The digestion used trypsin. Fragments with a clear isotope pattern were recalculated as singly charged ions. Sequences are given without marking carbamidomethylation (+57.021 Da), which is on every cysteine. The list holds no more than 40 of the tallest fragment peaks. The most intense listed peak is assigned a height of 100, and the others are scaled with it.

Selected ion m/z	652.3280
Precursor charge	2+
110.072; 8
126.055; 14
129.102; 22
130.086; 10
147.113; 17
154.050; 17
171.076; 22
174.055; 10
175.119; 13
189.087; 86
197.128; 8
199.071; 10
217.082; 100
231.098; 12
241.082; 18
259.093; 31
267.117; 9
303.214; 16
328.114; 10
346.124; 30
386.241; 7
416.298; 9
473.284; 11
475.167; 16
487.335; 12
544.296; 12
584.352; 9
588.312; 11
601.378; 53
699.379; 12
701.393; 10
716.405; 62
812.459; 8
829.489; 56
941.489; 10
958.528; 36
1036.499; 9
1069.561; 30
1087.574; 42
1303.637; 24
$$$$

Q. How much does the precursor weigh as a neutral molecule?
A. With 1.00728 as the proton mass, (m/z − 1.00728) × 2 = 1302.641 Da.

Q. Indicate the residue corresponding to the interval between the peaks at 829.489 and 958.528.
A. A difference of 129.039 is observed; it matches glutamate (E), residue mass 129.043.

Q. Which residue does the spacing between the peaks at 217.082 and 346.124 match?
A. The step is 129.042; glutamate (E) has residue mass 129.043 and matches it.

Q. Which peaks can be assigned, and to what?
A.
129.102  y1-H2O+
130.086  y1-NH3+
147.113  y1+
189.087  a2+
199.071  b2-H2O+
217.082  b2+
231.098  int. EE-CO
241.082  int. EE-H2O
259.093  int. EE
303.214  y2+
328.114  b3-H2O+
346.124  b3+
416.298  y3+
475.167  b4+
487.335  y4+
544.296  y9++
584.352  y5-NH3+
601.378  y5+
699.379  y6-NH3+
716.405  y6+
812.459  y7-NH3+
829.489  y7+
958.528  y8+
1069.561  y9-H2O+
1087.574  y9+

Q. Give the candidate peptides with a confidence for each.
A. SEEELDNALRK
Certainty: high

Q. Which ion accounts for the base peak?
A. The ion b2+ accounts for m/z 217.082: the first 2 residues (SE), charge 1+.